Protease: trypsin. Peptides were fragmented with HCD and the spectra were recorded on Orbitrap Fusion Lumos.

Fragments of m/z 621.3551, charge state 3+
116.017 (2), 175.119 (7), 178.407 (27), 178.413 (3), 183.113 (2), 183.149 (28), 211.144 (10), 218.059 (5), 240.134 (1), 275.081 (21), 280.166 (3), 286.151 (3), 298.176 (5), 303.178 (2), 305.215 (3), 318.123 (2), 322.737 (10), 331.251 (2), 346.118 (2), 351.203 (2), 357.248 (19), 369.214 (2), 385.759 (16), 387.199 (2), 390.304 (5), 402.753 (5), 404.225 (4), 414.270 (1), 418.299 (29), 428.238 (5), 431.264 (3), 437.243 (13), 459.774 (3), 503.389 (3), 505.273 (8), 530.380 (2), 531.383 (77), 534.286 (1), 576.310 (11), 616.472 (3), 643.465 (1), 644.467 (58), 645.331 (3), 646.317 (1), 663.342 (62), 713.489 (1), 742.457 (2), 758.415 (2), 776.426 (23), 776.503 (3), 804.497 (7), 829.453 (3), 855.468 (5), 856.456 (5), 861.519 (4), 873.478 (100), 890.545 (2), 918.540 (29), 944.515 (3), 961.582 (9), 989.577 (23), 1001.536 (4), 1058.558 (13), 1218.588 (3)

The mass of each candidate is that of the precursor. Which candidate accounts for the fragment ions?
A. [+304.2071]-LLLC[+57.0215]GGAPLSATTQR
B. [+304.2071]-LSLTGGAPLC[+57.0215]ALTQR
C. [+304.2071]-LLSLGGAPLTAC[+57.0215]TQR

A.

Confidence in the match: confident, 99%
Peaks accounted for: y1 at 175.119, y2 at 303.178, y3 at 404.225, y4 at 505.273, y5 at 576.310, y6 at 663.342, y7 at 776.426, y8 at 873.478, y8(2+) at 437.243, y9 at 944.515, y10 at 1001.536, y11 at 1058.558, y12 at 1218.588, b1 at 418.299, b2 at 531.383, b3 at 644.467, b4 at 804.497, b5 at 861.519, b6 at 918.540, b7 at 989.577, y2-NH3 at 286.151, y3-NH3 at 387.199, y6-H2O at 645.331, y6-NH3 at 646.317, y7-H2O at 758.415, y8-H2O at 855.468, y8-NH3 at 856.456, y8-H2O(2+) at 428.238, a1 at 390.304, a2 at 503.389, a3 at 616.472, a4 at 776.503, a6 at 890.545, a7 at 961.582, int. PL-CO at 183.149, int. PL at 211.144, int. C[+57.0215]G at 218.059, int. C[+57.0215]GG at 275.081, int. PLS-H2O at 280.166, int. PLS at 298.176, int. C[+57.0215]GGA at 346.118, int. APLS at 369.214, cleaved tag at 305.215